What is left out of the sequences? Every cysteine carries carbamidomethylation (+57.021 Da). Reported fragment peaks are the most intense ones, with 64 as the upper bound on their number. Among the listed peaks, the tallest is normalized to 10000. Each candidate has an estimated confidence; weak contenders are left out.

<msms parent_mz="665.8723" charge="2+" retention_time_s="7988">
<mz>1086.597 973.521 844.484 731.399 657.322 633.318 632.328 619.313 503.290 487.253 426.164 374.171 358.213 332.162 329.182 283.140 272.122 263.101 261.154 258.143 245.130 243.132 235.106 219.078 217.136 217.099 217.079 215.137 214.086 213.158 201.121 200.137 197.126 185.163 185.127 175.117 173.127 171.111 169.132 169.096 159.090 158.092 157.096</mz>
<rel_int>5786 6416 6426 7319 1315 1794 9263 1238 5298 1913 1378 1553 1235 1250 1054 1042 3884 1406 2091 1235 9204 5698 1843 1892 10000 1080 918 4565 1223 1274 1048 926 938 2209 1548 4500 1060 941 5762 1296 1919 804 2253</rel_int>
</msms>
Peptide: unknown

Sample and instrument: Protease: trypsin. Spectrometer: Q Exactive.